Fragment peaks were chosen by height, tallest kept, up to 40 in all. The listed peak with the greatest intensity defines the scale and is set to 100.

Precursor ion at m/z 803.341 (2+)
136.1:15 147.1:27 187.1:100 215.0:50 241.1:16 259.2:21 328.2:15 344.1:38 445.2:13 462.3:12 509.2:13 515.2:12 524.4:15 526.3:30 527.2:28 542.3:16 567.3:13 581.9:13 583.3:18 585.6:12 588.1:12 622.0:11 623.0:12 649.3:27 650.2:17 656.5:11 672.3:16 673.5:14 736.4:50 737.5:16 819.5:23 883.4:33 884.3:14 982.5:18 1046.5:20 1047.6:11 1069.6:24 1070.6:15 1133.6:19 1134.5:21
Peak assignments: 147.1 = y1 +K; 649.3 = y6; 736.4 = y7 +S; 883.4 = y8 +M(+15.99); 1046.5 = y9 +Y; 1133.6 = y10 +S; 567.3 = y10 2+; 215.0 = b2 +DV; 344.1 = b3 +E; 542.3 = b5-H2O; 187.1 = a2; 445.2 = a4; 136.1 = imm. Y; 737.5 = y7 13C; 884.3 = y8 13C; 1047.6 = y9 13C
Peptide: DVEESYM(+15.99)SGQM(+15.99)AVK
Probability: 99%
Modified residues: oxidation on M7 and oxidation on M11
Elemental formula: C65H104N16O27S2
Calculated mass: 1604.6698 Da
Explained intensity: 54%
Cleavages seen: 8 of 13
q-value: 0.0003
From protein: Pyrophosphate--fructose 6-phosphate 1-phosphotransferase (pfp, B8I4R1)
Residues: 313-326
Observed mass: 1604.667 Da

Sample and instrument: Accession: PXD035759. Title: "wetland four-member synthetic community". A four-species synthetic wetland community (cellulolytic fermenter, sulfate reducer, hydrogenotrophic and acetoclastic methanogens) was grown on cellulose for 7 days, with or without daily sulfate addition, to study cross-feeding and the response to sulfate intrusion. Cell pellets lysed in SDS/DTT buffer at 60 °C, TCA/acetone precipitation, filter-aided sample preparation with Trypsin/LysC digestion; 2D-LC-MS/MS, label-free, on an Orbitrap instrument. The sample: organism: Ruminiclostridium cellulolyticum + Desulfovibrio vulgaris + Methanospirillum hungatei + Methanosaeta concilii; strain: H10 + Hildenborough + JF-1 + GP6; material: cells (quad-culture cell pellet); medium: modified VM medium with 10 g/L cellulose. Enzyme used for proteolysis: trypsin. Fragmentation was carried out by HCD, with LTQ Orbitrap Elite as the instrument. Low-resolution MS/MS; allow 0.5 m/z on fragment masses.